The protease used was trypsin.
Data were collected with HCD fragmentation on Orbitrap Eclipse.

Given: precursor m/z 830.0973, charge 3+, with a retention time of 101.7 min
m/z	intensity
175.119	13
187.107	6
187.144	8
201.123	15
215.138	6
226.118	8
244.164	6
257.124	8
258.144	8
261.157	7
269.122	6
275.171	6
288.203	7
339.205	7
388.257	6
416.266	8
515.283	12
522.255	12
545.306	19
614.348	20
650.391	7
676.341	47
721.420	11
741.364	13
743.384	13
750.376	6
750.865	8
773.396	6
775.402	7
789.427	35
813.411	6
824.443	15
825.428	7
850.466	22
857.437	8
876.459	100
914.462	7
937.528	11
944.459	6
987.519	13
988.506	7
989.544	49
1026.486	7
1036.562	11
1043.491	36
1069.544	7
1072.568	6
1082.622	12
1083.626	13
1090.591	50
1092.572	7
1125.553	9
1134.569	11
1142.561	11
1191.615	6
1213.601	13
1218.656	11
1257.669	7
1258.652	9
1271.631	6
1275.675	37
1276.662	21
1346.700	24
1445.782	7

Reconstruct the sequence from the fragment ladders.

The 3+ precursor at m/z 830.0973 corresponds to a neutral mass of 2487.270 Da.

In the y series, reading runs from the C-terminus and begins at water plus a proton (19.018):
y1 175.119: +156.101 = R
y2 288.203: +113.084 = L/I
y3 416.266: +128.063 = Q
y4 545.306: +129.040 = E
y5 676.341: +131.035 = M
y6 789.427: +113.086 = L/I
y7 876.459: +87.032 = S
y8 989.544: +113.085 = L/I
y9 1090.591: +101.047 = T
y10 1218.656: +128.065 = Q
y11 1275.675: +57.019 = G
y12 1346.700: +71.025 = A
y13 1445.782: +99.082 = V
Difference between MH+ and the last y ion: 1042.50 = an unread stretch

From the N-terminus, the b series, with one proton (1.007) as its origin:
b 515.283: +514.276 = an unread stretch
b 614.348: +99.065 = V
b 743.384: +129.036 = E
b 857.437: +114.053 = N
b 914.462: +57.025 = G
b 1043.491: +129.029 = E
b 1142.561: +99.070 = V
b 1213.601: +71.040 = A

Together the steps give [514.276]VENGEVAGQTLSLMEQLR, with each open stretch written as its mass. Each L may be isoleucine.

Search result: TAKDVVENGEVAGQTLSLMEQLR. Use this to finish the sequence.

Gap 514.276 -> TAKDV (514.275)
Calculated mass 2487.264 Da; observed 2487.270 Da.

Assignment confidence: 0.90
Fragment ions:
175.119 → y1
288.203 → y2
416.266 → y3
545.306 → y4
676.341 → y5
789.427 → y6
876.459 → y7
989.544 → y8
1090.591 → y9
1218.656 → y10
1275.675 → y11
1346.700 → y12
1445.782 → y13
987.519 → y18++
515.283 → b5
258.144 → b5++
614.348 → b6
743.384 → b7
857.437 → b8
914.462 → b9
1043.491 → b10
522.255 → b10++
1142.561 → b11
1213.601 → b12
750.376 → b15++
1072.568 → y9-H2O
1257.669 → y11-H2O
1258.652 → y11-NH3
1026.486 → b10-NH3
1125.553 → b11-NH3
741.364 → b15-H2O++
187.144 → int. TL-CO
201.123 → int. LS
215.138 → int. TL
257.124 → int. AGQ
Likely interfering peptide: DIKPQLELIEDEEKLKETESVEAYVIQK (4+, m/z 829.94): y2 275.171, y3 388.257, y5 650.391, y6 721.420, y7 850.466, b8 937.528, y9 1036.562